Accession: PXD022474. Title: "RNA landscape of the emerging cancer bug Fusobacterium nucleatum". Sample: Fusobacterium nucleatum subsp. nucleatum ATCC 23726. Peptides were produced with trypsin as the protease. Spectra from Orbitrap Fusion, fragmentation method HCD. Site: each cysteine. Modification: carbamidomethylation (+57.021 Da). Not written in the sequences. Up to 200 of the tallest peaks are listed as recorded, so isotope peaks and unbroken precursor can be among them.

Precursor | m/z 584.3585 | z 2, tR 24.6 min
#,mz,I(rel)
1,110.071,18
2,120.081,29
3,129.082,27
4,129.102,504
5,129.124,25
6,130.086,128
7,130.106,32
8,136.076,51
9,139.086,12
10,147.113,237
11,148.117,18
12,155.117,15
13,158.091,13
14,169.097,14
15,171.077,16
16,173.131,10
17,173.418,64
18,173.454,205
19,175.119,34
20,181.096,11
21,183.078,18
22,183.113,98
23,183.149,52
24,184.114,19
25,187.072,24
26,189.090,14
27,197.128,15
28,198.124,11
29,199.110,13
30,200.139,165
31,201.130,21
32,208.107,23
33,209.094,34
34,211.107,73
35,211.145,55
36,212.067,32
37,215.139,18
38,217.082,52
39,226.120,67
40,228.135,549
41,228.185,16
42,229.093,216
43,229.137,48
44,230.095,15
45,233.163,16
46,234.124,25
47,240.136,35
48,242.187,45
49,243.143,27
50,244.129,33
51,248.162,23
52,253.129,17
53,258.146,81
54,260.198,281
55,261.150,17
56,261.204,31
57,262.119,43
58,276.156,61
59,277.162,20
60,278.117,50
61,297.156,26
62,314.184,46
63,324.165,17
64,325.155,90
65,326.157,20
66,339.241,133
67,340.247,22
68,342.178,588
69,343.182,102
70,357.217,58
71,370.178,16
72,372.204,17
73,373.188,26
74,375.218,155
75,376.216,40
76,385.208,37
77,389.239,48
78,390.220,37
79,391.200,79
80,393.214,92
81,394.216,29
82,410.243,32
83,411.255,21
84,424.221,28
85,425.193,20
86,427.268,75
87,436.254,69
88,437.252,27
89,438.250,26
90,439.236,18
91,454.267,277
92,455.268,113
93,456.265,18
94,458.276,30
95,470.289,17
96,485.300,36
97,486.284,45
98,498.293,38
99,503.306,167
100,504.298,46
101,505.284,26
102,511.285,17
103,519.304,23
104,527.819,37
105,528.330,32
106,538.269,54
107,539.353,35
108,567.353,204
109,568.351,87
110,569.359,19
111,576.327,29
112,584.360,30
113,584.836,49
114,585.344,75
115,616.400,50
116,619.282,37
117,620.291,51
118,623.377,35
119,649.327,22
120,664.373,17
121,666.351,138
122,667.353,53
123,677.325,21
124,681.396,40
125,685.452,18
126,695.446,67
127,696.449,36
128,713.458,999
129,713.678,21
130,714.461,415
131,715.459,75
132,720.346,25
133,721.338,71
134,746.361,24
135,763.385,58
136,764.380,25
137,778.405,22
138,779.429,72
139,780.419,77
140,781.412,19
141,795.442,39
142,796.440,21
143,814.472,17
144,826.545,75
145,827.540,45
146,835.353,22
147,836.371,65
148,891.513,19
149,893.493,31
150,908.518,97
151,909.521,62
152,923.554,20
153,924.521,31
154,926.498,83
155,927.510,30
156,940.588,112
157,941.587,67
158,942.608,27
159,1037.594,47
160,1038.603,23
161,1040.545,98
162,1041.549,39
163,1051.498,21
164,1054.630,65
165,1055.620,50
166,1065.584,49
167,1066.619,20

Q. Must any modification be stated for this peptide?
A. No, none to report.

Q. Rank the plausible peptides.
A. INNIPLKDLK, probability 99%

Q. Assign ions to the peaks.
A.
y1 +K	147.113
y2 +L	260.198
y3 +D	375.218
y5 +LK	616.400
y6 +P	713.458
y7 +I	826.545
y8 +N	940.588
y9 +N	1054.630
y9^2+	527.819
b2 +IN	228.135
b3 +N	342.178
b8	908.518
y1-H2O	129.102
y1-NH3	130.086
y2-H2O	242.187
y3-H2O	357.217
y4-H2O	485.300
y4-NH3	486.284
y6-H2O	695.446
y8-NH3	923.554
y9-NH3	1037.594
y9-NH3^2+	519.304
b2-NH3	211.107
b3-H2O	324.165
b3-NH3	325.155
b4-H2O	437.252
b8-NH3	891.513
a2	200.139
a3	314.184
parent^2+	584.360
internal IP-CO	183.149
internal IP	211.145
internal NN	229.093
internal KD	244.129
internal PLK	339.241
internal PLKD	454.267
internal PLKDL	567.353
y1-H2O M+1	130.106
y1 M+1	148.117
b2 M+1	229.137
internal NN M+1	230.095
y2 M+1	261.204
b3-NH3 M+1	326.157
internal PLK M+1	340.247
b3 M+1	343.182
internal PLKD M+1	455.268
y6-H2O M+1	696.449
y6 M+1	714.461
y6 M+2	715.459
b8 M+1	909.521
y8 M+1	941.587
y9-NH3 M+1	1038.603
Probably co-isolated: KNFIYNIEK (2+), giving y2 276.156, y3 389.239, y5 666.351, y6 779.429, b7 893.493, y7 926.498, y8 1040.545